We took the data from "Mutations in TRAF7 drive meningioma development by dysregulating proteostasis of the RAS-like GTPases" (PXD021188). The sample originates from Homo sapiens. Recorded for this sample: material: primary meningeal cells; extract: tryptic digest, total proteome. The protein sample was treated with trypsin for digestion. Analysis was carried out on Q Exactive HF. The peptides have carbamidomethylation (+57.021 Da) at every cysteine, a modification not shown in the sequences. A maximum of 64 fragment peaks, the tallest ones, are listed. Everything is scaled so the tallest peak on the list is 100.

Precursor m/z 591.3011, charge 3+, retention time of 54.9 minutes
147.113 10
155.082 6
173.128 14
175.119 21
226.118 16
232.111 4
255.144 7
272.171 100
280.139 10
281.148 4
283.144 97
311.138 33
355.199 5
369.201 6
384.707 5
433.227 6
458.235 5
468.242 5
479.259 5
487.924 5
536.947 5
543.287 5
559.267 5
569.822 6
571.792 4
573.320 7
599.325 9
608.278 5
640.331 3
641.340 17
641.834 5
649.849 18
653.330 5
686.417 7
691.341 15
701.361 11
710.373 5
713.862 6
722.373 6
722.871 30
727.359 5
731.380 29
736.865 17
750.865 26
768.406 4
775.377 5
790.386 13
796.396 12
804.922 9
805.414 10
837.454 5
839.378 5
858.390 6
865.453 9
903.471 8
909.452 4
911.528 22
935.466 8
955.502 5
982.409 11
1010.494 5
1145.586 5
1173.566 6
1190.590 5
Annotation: 175.119 is y1, 272.171 is y2, 458.235 is y4, 768.406 is y7, 384.707 is y7²⁺, 599.325 is y11²⁺, 649.849 is y12²⁺, 731.380 is y13²⁺, 487.924 is y13³⁺, 804.922 is y14²⁺, 536.947 is y14³⁺, 311.138 is b2, 750.865 is b13²⁺, 255.144 is y2-NH3, 641.340 is y12-NH3²⁺, 722.373 is y13-H2O²⁺, 722.871 is y13-NH3²⁺, 796.396 is y14-NH3²⁺, 790.386 is b14-H2O²⁺, 283.144 is a2, 155.082 is PG internal
Peptide: YFYTSVSRPGRGEPR
Confidence in the match: confident
Elemental formula: C79H118N24O23; Error: +0.7 ppm; Intensity explained: 60%; Cleavages seen: 8 of 14; Stretches of unproven order: S5-R8, P9-R11, G12-E13